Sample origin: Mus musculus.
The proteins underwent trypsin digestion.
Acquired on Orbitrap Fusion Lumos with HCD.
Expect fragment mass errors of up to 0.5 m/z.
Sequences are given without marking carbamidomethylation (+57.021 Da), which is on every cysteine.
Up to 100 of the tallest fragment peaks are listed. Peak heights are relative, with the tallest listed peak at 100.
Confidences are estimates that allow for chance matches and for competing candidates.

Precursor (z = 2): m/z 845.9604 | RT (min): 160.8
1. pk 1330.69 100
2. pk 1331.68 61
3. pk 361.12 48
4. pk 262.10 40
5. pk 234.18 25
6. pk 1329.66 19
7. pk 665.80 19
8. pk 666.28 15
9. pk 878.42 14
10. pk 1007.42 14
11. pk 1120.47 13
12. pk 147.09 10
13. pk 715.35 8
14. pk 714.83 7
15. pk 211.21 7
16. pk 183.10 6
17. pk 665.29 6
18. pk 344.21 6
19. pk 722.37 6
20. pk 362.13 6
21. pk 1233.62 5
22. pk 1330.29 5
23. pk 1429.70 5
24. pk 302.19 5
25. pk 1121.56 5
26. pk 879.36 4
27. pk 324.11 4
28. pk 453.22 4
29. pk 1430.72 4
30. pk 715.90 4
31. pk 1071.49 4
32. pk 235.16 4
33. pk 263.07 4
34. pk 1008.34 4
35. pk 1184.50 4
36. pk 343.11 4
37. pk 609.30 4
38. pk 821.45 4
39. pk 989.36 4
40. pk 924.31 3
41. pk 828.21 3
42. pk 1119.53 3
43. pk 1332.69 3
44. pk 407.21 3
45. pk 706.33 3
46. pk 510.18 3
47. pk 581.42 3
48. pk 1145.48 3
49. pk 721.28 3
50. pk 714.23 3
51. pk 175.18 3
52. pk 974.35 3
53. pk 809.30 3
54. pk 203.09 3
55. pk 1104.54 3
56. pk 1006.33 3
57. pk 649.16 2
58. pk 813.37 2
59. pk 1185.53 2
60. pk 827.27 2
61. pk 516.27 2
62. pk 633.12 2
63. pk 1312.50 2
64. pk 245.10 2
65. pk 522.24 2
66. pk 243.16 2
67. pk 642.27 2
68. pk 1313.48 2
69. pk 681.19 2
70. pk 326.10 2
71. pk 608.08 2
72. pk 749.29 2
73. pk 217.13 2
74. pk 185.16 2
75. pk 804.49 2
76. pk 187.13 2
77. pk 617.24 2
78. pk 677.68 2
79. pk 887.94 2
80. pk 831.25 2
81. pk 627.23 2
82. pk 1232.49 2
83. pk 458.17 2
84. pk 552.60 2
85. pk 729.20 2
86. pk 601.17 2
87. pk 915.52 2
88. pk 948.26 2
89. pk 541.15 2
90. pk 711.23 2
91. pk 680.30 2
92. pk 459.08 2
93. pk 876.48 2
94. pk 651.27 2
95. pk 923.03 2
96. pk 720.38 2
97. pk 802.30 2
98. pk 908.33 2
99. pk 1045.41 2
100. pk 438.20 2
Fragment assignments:
147.09	y(1) +K
407.21	y(3) +FI
522.24	y(4) +D
651.27	y(5) +Q(deam)
722.37	y(6) +A
821.45	y(7) +V
878.42	y(8) +G
1007.42	y(9) +E
1120.47	y(10) +L
1233.62	y(11) +L
1330.69	y(12) +P
665.80	y(12)++
1429.70	y(13) +V
715.35	y(13)++
262.10	b(2) +NF
361.12	b(3) +V
458.17	b(4) +P
813.37	b(7) +LLE
243.16	y(2)-NH3
989.36	y(9)-H2O
245.10	b(2)-NH3
343.11	b(3)-H2O
344.21	b(3)-NH3
234.18	a(2)
362.13	b(3) M+1
879.36	y(8) M+1
1008.34	y(9) M+1
1121.56	y(10) M+1
1331.68	y(12) M+1
1430.72	y(13) M+1
Proposed peptide: NFVPLLEGVAQ(deam)DFIK
Match confidence: very high
Alternatives: none
PTMs: deamidation on Q11
Chemical formula: C80H123N17O23
Precursor mass error: +5.0 ppm
Intensity explained: 65%
Source protein: Cholesterol side-chain cleavage enzyme, mitochondrial (Cyp11a1, Q9QZ82)
Neutral mass: 1689.906 Da
Order not fixed by the main ion series: N1-F2, F13-I14